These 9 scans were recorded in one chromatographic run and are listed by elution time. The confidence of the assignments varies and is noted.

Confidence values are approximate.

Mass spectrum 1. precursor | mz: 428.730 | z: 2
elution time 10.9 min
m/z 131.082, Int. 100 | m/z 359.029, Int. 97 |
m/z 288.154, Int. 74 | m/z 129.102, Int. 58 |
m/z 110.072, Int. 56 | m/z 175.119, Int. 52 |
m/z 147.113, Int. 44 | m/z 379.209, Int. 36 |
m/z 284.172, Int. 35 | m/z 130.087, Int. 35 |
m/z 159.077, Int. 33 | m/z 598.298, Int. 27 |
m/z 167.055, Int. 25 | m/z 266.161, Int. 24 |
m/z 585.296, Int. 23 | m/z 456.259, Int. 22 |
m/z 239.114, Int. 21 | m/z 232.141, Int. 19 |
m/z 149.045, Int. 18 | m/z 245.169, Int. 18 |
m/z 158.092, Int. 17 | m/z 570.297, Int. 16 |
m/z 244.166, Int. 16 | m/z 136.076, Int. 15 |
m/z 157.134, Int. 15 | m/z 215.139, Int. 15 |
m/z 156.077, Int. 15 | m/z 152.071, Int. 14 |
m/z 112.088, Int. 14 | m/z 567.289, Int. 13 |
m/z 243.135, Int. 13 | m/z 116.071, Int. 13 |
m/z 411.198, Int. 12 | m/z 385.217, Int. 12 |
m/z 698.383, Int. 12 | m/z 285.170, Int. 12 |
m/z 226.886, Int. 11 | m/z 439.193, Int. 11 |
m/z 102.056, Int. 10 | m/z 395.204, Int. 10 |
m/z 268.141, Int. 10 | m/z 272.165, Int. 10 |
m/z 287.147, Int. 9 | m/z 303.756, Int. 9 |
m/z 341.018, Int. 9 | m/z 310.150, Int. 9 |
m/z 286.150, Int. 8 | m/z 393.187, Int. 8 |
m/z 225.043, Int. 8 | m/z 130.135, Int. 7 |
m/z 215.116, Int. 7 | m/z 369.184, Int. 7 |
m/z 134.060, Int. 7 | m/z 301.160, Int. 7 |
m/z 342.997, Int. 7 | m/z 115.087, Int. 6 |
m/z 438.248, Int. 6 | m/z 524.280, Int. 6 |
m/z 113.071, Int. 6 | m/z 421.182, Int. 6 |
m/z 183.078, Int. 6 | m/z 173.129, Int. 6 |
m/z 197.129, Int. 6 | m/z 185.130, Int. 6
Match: SALEATHK, 99%
Peak identities: 147.113 is y1, 284.172 is y2, 385.217 is y3, 456.259 is y4, 585.296 is y5, 698.383 is y6, 159.077 is b2, 272.165 is b3, 129.102 is y1-18, 130.087 is y1-17, 266.161 is y2-18, 438.248 is y4-18, 567.289 is y5-18, 131.082 is a2, 244.166 is a3, 310.150 is internal-ATH, 439.193 is internal-EATH, 102.056 is Imm-E, 110.072 is Imm-H

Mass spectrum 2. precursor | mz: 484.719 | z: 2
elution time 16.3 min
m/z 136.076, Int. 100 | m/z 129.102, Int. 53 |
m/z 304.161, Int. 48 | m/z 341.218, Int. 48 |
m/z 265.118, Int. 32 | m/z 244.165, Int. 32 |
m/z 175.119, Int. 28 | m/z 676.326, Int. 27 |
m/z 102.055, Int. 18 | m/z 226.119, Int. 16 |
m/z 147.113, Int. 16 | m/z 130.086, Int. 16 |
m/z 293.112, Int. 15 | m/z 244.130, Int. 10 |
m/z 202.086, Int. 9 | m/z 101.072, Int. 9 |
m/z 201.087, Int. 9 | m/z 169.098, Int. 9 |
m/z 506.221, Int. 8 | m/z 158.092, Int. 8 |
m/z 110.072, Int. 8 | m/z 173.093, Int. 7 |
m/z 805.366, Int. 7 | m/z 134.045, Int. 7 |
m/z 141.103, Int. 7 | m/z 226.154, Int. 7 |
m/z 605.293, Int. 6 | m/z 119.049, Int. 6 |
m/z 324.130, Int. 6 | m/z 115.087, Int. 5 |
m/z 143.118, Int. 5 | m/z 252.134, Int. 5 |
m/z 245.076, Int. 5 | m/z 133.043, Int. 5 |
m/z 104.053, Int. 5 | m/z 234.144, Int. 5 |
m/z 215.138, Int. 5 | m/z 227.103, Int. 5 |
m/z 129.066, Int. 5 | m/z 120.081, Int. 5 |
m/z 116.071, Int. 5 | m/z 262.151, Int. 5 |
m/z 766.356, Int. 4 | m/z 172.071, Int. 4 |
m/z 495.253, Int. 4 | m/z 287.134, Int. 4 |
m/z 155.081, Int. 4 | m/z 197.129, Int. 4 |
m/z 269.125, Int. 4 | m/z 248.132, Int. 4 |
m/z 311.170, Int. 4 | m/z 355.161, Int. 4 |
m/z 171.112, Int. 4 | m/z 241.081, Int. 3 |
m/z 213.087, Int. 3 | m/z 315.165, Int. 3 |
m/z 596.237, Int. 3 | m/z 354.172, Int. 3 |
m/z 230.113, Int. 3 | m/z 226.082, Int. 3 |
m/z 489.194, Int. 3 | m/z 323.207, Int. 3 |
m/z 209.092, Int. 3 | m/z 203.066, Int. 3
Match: YEAVSDER, 99%
Peak identities: 175.119 is y1, 304.161 is y2, 506.221 is y4, 605.293 is y5, 676.326 is y6, 805.366 is y7, 293.112 is b2, 158.092 is y1-17, 287.134 is y2-17, 489.194 is y4-17, 265.118 is a2, 102.055 is Imm-E, 136.076 is Imm-Y

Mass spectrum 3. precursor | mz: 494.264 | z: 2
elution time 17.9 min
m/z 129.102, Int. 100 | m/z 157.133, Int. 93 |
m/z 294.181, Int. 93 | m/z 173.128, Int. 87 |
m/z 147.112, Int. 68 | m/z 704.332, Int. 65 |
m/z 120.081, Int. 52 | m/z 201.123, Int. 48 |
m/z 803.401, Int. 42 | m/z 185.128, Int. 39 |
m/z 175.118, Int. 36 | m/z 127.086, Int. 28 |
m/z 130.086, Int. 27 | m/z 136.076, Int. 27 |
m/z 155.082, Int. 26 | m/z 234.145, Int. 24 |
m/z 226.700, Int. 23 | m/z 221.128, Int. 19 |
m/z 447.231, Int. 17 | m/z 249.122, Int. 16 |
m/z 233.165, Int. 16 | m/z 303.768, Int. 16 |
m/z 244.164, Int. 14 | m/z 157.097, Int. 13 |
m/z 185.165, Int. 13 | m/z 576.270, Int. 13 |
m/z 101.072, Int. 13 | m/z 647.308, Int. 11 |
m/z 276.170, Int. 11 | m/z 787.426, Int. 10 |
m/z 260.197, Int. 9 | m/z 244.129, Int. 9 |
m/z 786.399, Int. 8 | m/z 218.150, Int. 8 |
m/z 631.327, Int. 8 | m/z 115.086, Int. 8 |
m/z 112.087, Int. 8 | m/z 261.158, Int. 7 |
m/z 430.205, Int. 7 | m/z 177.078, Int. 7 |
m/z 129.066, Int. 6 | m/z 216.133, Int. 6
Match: AIVGAENSAR, 99%
Peak identities: 175.118 is y1, 447.231 is y4, 576.270 is y5, 647.308 is y6, 704.332 is y7, 803.401 is y8, 185.128 is b2, 430.205 is y4-17, 157.133 is a2, 112.087 is Imm-R-17

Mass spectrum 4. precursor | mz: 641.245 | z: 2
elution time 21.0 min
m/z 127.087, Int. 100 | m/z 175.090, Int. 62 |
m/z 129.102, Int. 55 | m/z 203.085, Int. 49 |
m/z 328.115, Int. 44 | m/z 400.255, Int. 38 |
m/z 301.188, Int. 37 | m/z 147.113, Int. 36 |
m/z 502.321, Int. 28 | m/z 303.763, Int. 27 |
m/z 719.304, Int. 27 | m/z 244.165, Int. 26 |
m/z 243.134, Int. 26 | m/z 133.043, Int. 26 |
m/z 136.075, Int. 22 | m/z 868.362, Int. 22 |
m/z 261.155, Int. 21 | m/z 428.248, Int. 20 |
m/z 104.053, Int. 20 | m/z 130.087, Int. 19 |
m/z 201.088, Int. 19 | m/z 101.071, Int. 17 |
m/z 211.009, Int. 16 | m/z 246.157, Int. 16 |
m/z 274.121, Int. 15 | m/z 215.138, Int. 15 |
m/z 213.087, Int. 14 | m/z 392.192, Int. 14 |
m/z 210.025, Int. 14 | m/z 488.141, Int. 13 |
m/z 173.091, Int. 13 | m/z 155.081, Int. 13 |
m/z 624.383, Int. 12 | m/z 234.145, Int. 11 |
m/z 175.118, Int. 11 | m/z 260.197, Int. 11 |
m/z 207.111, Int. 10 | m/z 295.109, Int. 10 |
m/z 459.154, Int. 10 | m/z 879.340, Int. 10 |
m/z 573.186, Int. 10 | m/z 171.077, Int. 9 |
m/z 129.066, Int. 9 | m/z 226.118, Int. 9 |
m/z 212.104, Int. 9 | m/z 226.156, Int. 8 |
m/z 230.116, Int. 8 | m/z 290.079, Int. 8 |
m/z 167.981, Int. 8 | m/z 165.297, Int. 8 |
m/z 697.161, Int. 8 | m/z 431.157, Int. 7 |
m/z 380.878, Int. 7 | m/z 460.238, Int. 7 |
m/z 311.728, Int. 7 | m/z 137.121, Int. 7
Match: AMAEC(+57.02)PDDMNK, 90%
Peak identities: 147.113 is y1, 261.155 is y2, 392.192 is y3, 719.304 is y6, 879.340 is y7, 203.085 is b2, 274.121 is b3, 129.102 is y1-18, 130.087 is y1-17, 431.157 is y7-18(2+), 175.090 is a2, 328.115 is internal-PDD, 459.154 is internal-PDDM, 488.141 is internal-C(+57.02)PDD, 104.053 is Imm-M, 133.043 is Imm-C(cam)

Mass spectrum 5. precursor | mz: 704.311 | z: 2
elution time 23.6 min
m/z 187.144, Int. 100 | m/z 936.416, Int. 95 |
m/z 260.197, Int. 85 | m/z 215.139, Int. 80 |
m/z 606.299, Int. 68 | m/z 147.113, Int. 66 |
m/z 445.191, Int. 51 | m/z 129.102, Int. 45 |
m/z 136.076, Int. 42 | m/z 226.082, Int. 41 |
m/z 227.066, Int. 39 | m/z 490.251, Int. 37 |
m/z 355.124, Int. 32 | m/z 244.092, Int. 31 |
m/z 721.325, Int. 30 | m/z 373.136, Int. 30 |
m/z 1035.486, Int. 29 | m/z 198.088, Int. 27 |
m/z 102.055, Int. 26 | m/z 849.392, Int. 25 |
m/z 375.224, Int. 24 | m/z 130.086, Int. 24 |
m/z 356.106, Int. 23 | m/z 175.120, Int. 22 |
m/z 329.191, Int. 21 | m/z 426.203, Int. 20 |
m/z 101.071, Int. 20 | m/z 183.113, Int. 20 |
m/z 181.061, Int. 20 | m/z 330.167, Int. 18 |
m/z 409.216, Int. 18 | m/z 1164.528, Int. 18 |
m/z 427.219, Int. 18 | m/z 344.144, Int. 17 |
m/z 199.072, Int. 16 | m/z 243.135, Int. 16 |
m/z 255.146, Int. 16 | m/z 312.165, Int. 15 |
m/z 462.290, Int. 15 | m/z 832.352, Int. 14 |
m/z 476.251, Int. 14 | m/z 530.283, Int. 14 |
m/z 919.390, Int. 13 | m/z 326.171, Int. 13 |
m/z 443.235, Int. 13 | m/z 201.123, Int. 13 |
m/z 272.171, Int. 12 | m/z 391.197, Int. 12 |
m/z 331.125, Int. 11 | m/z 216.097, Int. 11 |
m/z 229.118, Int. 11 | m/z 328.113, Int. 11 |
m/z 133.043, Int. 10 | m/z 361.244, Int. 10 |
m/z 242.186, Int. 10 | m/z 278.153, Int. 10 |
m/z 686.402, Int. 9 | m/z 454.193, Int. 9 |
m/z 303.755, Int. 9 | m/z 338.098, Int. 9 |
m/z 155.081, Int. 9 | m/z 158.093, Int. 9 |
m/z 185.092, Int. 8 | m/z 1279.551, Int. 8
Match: QDEVSQDYNGPR, 99%
Peak identities: 175.120 is y1, 272.171 is y2, 329.191 is y3, 443.235 is y4, 606.299 is y5, 721.325 is y6, 849.392 is y7, 936.416 is y8, 1035.486 is y9, 1164.528 is y10, 1279.551 is y11, 244.092 is b2, 373.136 is b3, 158.093 is y1-17, 255.146 is y2-17, 312.165 is y3-17, 426.203 is y4-17, 832.352 is y7-17, 919.390 is y8-17, 226.082 is b2-18, 227.066 is b2-17, 355.124 is b3-18, 356.106 is b3-17, 454.193 is b4-18, 101.071 is a1, 216.097 is a2, 155.081 is internal-GP, 201.123 is internal-EV-28, 229.118 is internal-EV, 331.125 is internal-SQD, 344.144 is internal-DEV, 102.055 is Imm-E, 136.076 is Imm-Y

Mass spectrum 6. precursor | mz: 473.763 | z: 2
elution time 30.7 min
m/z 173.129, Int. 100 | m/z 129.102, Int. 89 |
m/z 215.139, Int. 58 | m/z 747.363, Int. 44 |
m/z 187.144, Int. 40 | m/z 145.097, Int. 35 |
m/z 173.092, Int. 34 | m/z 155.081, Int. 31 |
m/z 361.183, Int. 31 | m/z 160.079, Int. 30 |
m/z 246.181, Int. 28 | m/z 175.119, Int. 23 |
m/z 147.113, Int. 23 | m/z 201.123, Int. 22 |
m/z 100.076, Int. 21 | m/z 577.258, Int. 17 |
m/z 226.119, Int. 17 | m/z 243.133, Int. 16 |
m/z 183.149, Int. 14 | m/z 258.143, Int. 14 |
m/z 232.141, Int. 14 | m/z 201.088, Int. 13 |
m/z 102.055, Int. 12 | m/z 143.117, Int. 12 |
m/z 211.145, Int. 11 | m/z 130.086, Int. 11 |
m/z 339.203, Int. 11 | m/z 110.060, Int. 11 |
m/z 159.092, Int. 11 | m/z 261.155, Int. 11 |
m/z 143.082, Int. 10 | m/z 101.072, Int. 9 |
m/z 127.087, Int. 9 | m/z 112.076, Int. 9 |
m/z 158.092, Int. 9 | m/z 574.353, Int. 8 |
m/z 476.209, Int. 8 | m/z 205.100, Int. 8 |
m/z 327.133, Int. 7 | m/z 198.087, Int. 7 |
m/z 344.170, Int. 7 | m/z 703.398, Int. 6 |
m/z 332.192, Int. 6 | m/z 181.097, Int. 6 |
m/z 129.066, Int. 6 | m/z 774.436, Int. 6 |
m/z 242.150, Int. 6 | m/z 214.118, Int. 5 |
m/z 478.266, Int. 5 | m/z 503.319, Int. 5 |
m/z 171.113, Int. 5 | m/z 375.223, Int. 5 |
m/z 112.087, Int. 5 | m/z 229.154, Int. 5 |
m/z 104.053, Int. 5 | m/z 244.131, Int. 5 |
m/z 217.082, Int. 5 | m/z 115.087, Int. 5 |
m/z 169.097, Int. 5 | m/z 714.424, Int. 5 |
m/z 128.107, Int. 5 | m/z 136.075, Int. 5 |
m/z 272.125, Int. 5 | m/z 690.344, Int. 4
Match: ATAEASGIKV, 99%
Peak identities: 246.181 is y2, 503.319 is y5, 574.353 is y6, 703.398 is y7, 774.436 is y8, 173.092 is b2, 244.131 is b3, 100.076 is y1-18, 229.154 is y2-17, 155.081 is b2-18, 226.119 is b3-18, 145.097 is a2, 102.055 is Imm-E

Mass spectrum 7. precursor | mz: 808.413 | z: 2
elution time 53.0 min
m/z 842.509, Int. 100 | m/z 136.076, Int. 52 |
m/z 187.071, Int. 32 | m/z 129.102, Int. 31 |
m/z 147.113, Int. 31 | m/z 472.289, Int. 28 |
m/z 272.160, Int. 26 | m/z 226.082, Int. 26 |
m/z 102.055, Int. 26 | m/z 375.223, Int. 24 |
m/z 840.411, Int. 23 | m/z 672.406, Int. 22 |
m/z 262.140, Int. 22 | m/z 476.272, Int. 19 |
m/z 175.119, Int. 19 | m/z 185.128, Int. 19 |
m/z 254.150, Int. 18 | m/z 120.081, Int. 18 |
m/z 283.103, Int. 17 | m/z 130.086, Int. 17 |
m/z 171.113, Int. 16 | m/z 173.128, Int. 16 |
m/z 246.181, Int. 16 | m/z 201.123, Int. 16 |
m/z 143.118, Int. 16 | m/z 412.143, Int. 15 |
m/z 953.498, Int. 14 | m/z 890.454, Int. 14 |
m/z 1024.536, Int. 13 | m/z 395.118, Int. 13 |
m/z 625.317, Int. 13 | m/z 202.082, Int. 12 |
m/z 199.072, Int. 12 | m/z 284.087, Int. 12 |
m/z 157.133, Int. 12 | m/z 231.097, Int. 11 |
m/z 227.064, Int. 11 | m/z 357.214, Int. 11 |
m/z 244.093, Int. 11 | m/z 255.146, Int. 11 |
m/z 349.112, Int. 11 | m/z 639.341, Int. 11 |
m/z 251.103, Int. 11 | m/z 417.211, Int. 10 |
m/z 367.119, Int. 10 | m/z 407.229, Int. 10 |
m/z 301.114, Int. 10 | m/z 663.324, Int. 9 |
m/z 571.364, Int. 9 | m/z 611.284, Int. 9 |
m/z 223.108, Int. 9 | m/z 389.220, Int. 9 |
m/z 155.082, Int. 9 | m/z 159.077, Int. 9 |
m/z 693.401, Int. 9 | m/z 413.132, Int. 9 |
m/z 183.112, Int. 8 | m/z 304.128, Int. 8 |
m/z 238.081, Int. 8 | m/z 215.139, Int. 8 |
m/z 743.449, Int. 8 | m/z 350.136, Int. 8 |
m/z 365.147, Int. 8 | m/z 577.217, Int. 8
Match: EVPGETINLQTC(+57.02)VR, 65%
Peak identities: 175.119 is y1, 663.324 is y5, 890.454 is y7, 840.411 is b8, 953.498 is b9, 102.055 is a1, 201.123 is a2
Probably mixed in: ENGEYALSNYTEVK/2 at m/z 808.88, with 147.113 is y1, 244.093 is b2, 246.181 is y2, 301.114 is b3, 375.223 is y3, 476.272 is y4, 1024.536 is y9

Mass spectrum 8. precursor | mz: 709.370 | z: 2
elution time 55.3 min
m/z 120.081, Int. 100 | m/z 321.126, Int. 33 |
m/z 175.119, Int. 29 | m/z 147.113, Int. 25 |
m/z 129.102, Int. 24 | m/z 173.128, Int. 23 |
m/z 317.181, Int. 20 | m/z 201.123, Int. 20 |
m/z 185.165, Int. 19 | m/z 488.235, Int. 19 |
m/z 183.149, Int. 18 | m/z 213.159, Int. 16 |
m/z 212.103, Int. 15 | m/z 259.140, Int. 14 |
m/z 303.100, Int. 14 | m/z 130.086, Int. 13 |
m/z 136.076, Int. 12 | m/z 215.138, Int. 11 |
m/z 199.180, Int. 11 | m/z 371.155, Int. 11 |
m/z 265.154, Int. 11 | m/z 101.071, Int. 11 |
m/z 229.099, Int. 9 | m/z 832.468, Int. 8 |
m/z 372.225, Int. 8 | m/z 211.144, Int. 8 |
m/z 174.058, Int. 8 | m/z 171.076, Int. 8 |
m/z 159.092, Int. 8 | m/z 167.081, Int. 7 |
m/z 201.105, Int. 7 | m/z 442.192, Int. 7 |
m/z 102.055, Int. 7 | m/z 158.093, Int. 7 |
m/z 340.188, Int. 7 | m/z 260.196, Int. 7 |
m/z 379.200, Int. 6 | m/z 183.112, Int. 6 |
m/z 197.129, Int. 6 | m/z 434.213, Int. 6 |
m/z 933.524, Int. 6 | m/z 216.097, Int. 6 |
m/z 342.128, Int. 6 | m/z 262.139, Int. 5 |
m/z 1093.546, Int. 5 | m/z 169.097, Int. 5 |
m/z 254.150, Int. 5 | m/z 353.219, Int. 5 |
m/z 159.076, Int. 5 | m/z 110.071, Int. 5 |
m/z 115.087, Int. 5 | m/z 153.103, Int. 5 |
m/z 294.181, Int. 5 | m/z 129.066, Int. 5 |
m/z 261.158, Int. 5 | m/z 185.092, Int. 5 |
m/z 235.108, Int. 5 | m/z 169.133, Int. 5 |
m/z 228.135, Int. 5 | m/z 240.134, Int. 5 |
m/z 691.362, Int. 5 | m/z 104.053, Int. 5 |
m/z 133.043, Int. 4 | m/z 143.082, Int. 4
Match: LPNC(+57.02)TGMTLVVGR, 90%
Peak identities: 175.119 is y1, 832.468 is y8, 933.524 is y9, 1093.546 is y10, 211.144 is b2, 158.093 is y1-17, 183.149 is a2, 104.053 is Imm-M, 133.043 is Imm-C(cam)

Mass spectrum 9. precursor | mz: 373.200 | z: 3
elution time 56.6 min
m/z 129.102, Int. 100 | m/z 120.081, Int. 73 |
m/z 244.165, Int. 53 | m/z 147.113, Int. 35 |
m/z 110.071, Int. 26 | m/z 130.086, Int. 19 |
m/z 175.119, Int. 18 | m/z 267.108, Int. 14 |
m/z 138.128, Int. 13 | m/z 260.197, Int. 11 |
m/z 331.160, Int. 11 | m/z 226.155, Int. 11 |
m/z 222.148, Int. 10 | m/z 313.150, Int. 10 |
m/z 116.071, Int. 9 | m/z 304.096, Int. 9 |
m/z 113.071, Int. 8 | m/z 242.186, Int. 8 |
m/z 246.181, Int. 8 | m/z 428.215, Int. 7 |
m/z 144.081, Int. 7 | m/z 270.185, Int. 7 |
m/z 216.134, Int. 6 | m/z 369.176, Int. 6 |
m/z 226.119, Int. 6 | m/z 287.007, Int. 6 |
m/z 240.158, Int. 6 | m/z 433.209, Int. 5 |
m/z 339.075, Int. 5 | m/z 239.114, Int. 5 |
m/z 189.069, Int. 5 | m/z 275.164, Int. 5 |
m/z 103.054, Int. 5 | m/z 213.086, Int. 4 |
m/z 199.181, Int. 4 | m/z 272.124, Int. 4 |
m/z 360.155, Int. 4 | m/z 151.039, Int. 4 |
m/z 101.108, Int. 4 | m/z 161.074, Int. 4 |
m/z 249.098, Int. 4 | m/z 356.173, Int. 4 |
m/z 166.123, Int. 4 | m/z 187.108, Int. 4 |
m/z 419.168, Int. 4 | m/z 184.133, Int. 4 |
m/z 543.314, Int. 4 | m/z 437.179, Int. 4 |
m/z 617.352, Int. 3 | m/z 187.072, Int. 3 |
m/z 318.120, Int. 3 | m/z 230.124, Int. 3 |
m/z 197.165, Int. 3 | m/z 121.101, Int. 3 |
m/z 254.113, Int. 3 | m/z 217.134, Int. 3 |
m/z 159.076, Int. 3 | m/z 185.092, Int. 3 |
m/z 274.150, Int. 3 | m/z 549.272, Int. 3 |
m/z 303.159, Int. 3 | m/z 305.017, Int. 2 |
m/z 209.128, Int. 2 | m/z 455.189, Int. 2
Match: SKDPFDALPK, 99%
Peak identities: 147.113 is y1, 244.165 is y2, 543.314 is y5, 216.134 is b2, 331.160 is b3, 428.215 is b4, 129.102 is y1-18, 130.086 is y1-17, 226.155 is y2-18, 313.150 is b3-18, 360.155 is internal-DPF, 101.108 is Imm-K, 120.081 is Imm-F

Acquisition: The sample under study is from Drosophila melanogaster. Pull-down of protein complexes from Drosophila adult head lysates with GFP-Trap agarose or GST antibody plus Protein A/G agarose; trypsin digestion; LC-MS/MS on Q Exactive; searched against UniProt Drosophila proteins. Sample details: extract: affinity pull-down. The digestion used trypsin. Acquired on Q Exactive with HCD.